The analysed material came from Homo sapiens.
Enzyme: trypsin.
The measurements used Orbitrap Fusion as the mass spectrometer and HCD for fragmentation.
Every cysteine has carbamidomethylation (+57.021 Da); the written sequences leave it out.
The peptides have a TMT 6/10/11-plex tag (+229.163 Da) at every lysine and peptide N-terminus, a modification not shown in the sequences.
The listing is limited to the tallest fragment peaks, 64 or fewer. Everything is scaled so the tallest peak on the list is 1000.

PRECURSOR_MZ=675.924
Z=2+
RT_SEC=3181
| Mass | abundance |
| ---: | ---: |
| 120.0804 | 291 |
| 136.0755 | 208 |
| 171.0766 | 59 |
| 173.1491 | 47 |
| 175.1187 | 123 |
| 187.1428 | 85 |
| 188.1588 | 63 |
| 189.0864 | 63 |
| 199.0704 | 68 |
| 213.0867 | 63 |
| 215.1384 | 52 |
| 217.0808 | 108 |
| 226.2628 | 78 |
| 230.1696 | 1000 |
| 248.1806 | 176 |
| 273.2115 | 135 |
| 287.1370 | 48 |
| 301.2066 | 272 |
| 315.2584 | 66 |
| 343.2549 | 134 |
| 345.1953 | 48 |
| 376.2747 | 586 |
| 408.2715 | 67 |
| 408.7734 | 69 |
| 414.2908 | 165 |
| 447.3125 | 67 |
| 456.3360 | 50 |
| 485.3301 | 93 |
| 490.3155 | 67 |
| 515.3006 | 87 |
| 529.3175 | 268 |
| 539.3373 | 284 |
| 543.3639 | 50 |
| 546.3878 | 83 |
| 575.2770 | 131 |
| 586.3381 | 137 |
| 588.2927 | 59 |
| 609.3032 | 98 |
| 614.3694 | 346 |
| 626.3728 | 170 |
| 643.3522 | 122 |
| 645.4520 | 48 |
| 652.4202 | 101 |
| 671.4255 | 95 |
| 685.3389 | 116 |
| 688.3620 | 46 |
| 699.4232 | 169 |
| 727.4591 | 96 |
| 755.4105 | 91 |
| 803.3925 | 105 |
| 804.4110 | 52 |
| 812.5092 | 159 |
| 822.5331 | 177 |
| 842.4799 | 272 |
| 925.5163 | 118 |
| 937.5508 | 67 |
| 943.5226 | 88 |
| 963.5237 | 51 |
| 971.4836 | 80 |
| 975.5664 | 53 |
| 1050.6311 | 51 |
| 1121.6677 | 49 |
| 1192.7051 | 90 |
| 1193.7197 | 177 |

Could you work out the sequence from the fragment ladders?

Neutral mass 1349.833 Da (precursor m/z 675.924, 2+).

y series (read from the C-terminus; start 19.018, water plus a proton):
y1 376.2747: +357.2569 = K(+229.16)
y2 539.3373: +163.0626 = Y
y3 652.4202: +113.0829 = L/I
y5 822.5331: +170.1129 = a mass that would fit A + V, or G + L/I
y6 937.5508: +115.0177 = a gap consistent with D
y7 1050.6311: +113.0803 = L/I
From the last y ion up to MH+: 300.21 = A with the terminal +229.16

In the b series, reading runs from the N-terminus and begins at a proton (1.007):
b1 301.2066: +300.1993 = A with the terminal +229.16
b2 414.2908: +113.0842 = L/I
b3 529.3175: +115.0267 = a gap consistent with D
b4 586.3381: +57.0206 = G
b5 699.4232: +113.0851 = L/I
b6 812.5092: +113.0860 = L/I
b7 975.5664: +163.0572 = Y
Spacing between the final b ion and MH+ minus water: 357.26 = K(+229.16)

Together the steps give AL[115.0267 Da]GLLYK, with each open stretch written as its mass. Read L as L or I.

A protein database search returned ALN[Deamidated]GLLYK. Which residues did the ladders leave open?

115.0267: N[Deamidated], 115.027 by calculation
The whole peptide comes to 1349.832 Da, against 1349.833 measured.

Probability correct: 99%
Peak identities:
mz,ion
376.2747,y1
539.3373,y2
652.4202,y3
822.5331,y5
937.5508,y6
1050.6311,y7
301.2066,b1
414.2908,b2
529.3175,b3
586.3381,b4
699.4232,b5
812.5092,b6
975.5664,b7
273.2115,a1
671.4255,a5
136.0755,immonium Y
230.1696,cleaved tag